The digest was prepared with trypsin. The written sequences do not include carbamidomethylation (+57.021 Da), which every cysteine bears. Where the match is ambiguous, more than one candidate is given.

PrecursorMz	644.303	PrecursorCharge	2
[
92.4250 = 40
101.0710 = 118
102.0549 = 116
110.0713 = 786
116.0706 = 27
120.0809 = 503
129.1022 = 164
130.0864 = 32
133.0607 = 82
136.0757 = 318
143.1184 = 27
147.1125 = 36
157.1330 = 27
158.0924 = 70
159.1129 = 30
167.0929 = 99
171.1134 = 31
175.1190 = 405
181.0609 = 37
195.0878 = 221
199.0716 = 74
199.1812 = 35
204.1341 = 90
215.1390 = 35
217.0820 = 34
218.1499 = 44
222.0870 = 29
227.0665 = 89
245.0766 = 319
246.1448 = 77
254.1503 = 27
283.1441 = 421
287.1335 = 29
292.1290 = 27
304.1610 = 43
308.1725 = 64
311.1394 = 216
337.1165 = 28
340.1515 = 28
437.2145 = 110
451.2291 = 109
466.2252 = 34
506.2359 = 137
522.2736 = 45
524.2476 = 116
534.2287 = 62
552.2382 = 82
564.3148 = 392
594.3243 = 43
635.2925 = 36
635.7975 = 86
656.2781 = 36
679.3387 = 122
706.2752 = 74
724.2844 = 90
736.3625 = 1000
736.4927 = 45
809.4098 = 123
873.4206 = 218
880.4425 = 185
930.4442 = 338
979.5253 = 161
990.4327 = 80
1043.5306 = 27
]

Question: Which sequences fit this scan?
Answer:
1. EDLGHGDLFER	99%

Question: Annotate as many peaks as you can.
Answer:
m/z 175.1190: y1
m/z 304.1610: y2
m/z 451.2291: y3
m/z 564.3148: y4
m/z 679.3387: y5
m/z 736.3625: y6
m/z 873.4206: y7
m/z 437.2145: y7^2
m/z 930.4442: y8
m/z 1043.5306: y9
m/z 245.0766: b2
m/z 552.2382: b5
m/z 724.2844: b7
m/z 158.0924: y1-17
m/z 287.1335: y2-17
m/z 227.0665: b2-18
m/z 340.1515: b3-18
m/z 534.2287: b5-18
m/z 706.2752: b7-18
m/z 102.0549: a1
m/z 217.0820: a2
m/z 524.2476: a5
m/z 635.2925: precursor-18^2
m/z 143.1184: internal LG-28
m/z 167.0929: internal GH-28
m/z 171.1134: internal LG
m/z 195.0878: internal GH
m/z 308.1725: internal LGH
m/z 110.0713: Imm-H
m/z 120.0809: Imm-F

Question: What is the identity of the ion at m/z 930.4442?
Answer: m/z 930.4442: y8, the last 8 residues (GHGDLFER), charge 1+.

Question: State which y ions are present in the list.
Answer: y1, y2, y3, y4, y5, y6, y7, y8 and y9.

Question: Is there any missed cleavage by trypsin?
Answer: It has none.

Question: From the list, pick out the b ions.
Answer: b2, b5 and b7.